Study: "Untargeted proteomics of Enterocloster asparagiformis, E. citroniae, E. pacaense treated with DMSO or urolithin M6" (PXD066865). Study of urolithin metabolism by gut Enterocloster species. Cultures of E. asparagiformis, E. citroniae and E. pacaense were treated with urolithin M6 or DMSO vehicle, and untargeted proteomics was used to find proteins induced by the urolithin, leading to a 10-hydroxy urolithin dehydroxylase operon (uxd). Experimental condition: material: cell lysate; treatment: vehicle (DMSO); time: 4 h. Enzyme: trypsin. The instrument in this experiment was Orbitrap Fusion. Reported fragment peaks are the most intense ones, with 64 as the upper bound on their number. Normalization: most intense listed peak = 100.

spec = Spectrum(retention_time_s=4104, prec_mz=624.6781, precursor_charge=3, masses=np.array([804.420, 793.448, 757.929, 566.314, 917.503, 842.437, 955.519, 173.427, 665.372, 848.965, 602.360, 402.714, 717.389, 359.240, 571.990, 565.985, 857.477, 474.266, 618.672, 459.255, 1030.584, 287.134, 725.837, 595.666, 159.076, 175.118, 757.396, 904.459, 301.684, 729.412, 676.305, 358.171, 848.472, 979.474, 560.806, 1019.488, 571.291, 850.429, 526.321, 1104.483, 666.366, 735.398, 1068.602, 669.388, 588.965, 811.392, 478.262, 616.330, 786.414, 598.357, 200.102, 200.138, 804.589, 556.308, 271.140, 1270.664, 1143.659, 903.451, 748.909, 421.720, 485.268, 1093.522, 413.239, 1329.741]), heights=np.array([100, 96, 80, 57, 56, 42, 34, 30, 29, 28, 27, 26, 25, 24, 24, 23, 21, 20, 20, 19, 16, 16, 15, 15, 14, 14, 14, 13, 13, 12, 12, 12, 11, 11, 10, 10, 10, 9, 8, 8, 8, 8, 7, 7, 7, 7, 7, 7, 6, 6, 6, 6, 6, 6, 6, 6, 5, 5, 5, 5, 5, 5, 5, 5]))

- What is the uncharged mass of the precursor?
  (m/z − 1.00728) × 3 = 1871.012 Da.

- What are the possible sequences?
  SAQAGKGELLLSDKDLAR - 0.99

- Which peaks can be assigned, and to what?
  {"y1": 175.118, "y3": 359.240, "y4": 474.266, "y5": 602.360, "y5^2": 301.684, "y6": 717.389, "y7": 804.420, "y7^2": 402.714, "y8": 917.503, "y8^2": 459.255, "y9": 1030.584, "y12": 1329.741, "y12^2": 665.372, "y13^2": 729.412, "y14^2": 757.929, "y15^2": 793.448, "y16^2": 857.477, "y16^3": 571.990, "y17^3": 595.666, "b2": 159.076, "b3": 287.134, "b4": 358.171, "b9": 842.437, "b9^2": 421.720, "b10": 955.519, "b10^2": 478.262, "b11": 1068.602, "b13": 1270.664, "b15^2": 757.396, "y7-18": 786.414, "y16-18^2": 848.472, "y16-17^2": 848.965, "prec-18^3": 618.672, "int(AQ)": 200.102, "int(AQA)": 271.140, "int(GELL)": 413.239}